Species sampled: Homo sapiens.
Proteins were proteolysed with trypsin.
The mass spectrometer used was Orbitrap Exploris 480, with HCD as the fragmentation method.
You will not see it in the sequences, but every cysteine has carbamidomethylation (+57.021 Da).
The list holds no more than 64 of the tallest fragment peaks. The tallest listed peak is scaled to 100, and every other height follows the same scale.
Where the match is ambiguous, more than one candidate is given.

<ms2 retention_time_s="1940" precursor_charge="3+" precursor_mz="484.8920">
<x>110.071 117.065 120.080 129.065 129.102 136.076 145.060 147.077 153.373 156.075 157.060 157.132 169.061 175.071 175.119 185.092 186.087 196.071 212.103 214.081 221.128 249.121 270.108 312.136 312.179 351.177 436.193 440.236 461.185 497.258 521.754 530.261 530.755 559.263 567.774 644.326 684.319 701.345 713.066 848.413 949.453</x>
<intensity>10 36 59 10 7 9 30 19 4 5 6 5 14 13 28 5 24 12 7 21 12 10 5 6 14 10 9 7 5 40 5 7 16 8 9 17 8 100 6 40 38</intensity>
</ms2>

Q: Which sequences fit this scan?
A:
  GSSSGQTFGFGQHR - 0.99

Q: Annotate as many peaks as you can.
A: 110.07 (Imm-H), 117.07 (a2), 120.08 (Imm-F), 145.06 (b2), 147.08 (internal SS-CO), 157.06 (internal SS-H2O), 175.07 (internal SS), 175.12 (y1), 186.09 (internal GQ), 214.08 (b3-H2O), 221.13 (internal TF-CO), 249.12 (internal TF), 312.18 (y2), 351.18 (y6++), 440.24 (y3), 497.26 (y4), 530.26 (y9-H2O++), 530.76 (y9-NH3++), 559.26 (y10-NH3++), 567.77 (y10++), 644.33 (y5), 684.32 (y6-NH3), 701.35 (y6), 848.41 (y7), 949.45 (y8)

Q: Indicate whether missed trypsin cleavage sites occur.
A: Missed sites: 0.

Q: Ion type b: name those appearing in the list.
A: b2.